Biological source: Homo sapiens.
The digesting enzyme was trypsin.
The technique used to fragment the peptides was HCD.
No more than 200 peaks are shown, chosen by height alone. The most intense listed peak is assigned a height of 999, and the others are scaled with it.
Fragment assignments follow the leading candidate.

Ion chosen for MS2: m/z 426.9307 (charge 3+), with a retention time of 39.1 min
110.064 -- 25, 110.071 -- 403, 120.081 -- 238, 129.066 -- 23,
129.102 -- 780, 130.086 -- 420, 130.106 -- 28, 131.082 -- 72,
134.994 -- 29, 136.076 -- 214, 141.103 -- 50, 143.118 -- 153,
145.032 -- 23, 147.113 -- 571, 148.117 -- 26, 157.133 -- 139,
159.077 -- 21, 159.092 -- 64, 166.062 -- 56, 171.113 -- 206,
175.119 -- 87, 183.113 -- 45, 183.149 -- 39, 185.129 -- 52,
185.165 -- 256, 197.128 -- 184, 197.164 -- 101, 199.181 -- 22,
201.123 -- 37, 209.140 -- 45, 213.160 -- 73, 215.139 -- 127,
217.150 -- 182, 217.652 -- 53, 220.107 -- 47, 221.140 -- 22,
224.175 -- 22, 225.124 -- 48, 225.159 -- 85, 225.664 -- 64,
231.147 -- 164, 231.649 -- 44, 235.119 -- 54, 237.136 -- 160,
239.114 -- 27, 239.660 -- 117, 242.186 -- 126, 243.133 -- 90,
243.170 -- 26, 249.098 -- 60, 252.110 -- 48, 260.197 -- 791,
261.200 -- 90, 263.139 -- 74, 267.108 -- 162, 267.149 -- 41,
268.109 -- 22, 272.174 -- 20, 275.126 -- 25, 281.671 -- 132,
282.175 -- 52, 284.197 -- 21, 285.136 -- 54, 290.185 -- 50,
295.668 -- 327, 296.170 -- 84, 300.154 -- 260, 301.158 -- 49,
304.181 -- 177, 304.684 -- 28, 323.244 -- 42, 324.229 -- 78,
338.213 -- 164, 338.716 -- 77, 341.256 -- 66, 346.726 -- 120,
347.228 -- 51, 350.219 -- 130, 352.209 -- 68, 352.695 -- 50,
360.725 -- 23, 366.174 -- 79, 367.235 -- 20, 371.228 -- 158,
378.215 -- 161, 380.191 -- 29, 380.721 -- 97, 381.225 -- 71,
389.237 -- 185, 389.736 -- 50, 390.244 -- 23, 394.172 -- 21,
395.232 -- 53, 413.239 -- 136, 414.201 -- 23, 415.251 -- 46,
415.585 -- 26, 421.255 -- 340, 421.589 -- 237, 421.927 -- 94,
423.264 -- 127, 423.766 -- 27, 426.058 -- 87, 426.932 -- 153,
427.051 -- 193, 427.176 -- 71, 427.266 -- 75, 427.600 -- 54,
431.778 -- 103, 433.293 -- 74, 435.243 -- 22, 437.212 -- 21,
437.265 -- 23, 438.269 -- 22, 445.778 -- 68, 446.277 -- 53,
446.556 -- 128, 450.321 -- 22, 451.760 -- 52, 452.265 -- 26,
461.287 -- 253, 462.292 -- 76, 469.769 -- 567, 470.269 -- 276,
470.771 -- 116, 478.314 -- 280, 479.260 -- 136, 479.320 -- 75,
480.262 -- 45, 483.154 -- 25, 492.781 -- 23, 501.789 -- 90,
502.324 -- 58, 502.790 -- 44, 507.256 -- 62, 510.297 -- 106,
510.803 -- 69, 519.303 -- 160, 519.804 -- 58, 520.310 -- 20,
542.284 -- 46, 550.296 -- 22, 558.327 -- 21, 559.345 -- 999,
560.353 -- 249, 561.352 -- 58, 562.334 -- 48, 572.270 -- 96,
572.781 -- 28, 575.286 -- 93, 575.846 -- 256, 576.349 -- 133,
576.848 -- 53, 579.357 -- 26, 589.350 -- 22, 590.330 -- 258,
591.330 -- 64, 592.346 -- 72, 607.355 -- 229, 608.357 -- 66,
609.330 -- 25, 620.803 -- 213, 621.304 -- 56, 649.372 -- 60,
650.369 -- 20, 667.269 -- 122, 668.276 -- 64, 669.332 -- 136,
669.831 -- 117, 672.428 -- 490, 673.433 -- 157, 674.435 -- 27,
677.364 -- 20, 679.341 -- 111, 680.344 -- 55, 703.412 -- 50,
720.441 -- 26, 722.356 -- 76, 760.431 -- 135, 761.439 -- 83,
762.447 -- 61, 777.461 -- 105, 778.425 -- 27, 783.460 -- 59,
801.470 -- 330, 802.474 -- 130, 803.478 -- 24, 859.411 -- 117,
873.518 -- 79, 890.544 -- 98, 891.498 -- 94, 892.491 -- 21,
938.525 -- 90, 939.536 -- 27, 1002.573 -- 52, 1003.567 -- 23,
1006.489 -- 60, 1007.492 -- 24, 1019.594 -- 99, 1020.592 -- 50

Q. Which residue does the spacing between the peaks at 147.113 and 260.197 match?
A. The interval measures 113.084 and matches leucine or isoleucine (L/I), residue mass 113.084.

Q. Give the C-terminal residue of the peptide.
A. The residue is lysine (K).

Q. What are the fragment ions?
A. 147.113 is y1 +K, 260.197 is y2 +L, 389.237 is y3 +E, 502.324 is y4 +L, 559.345 is y5 +G, 672.428 is y6 +I, 801.470 is y7 +E, 938.525 is y8 +H, 469.769 is y8++, 519.303 is y9++ +V, 575.846 is y10++ +L, 242.186 is b2 +KL, 341.256 is b3 +V, 478.314 is b4 +H, 239.660 is b4++, 607.355 is b5 +E, 304.181 is b5++, 720.441 is b6 +I, 360.725 is b6++, 777.461 is b7 +G, 890.544 is b8 +L, 445.778 is b8++, 1019.594 is b9 +E, 510.297 is b9++, 129.102 is y1-H2O, 130.086 is y1-NH3, 243.170 is y2-NH3, 371.228 is y3-H2O, 783.460 is y7-H2O, 224.175 is b2-H2O, 225.159 is b2-NH3, 323.244 is b3-H2O, 324.229 is b3-NH3, 461.287 is b4-NH3, 231.147 is b4-NH3++, 589.350 is b5-H2O, 590.330 is b5-NH3, 295.668 is b5-NH3++, 703.412 is b6-NH3, 352.209 is b6-NH3++, 760.431 is b7-NH3, 380.721 is b7-NH3++, 873.518 is b8-NH3, 437.265 is b8-NH3++, 501.789 is b9-NH3++, 558.327 is b10-NH3++, 450.321 is a4, 579.357 is a5, 421.255 is p-NH3+++, 426.932 is p+++, 143.118 is internal IG-CO, 171.113 is internal IG, 185.165 is internal LV-CO, 209.140 is internal VH-CO, 213.160 is internal LV, 215.139 is internal EI-CO, 225.124 is internal EI-H2O, 237.136 is internal VH, 239.114 is internal HE-CO, 243.133 is internal EI, 249.098 is internal HE-H2O, 267.108 is internal HE, 284.197 is internal IGL, 300.154 is internal EIG, 350.219 is internal LVH, 366.174 is internal VHE, 380.191 is internal HEI, 413.239 is internal EIGL, 437.212 is internal HEIG, 479.260 is internal LVHE, 110.071 is imm. H, 130.106 is y1-H2O M+1, 148.117 is y1 M+1, 231.649 is b4-NH3++ M+1, 261.200 is y2 M+1, 268.109 is internal HE M+1, 296.170 is b5-NH3++ M+1, 301.158 is internal EIG M+1, 304.684 is b5++ M+1, 381.225 is b7-NH3++ M+1, 390.244 is y3 M+1, 421.589 is p-NH3+++ M+1, 421.927 is p-NH3+++ M+2, 427.266 is p+++ M+1, 427.600 is p+++ M+2, 446.277 is b8++ M+1, 462.292 is b4-NH3 M+1, 470.269 is y8++ M+1, 470.771 is y8++ M+2, 479.320 is b4 M+1, 480.262 is internal LVHE M+1, 510.803 is b9++ M+1, 519.804 is y9++ M+1, 520.310 is y9++ M+2, 560.353 is y5 M+1, 561.352 is y5 M+2, 576.349 is y10++ M+1, 576.848 is y10++ M+2, 591.330 is b5-NH3 M+1, 608.357 is b5 M+1, 673.433 is y6 M+1, 674.435 is y6 M+2, 761.439 is b7-NH3 M+1, 762.447 is b7-NH3 M+2, 802.474 is y7 M+1, 803.478 is y7 M+2, 939.536 is y8 M+1, 1020.592 is b9 M+1

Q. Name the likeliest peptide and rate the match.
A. KLVHEIGLELK
Probability correct: 99%

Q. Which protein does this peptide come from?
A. Pseudouridylate synthase TRUB2, mitochondrial (TRUB2, O95900), residues 237 to 247.

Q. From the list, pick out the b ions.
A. b2, b3, b4, b5, b6, b7, b8 and b9.

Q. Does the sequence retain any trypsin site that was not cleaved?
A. Missed sites: 1, after K1.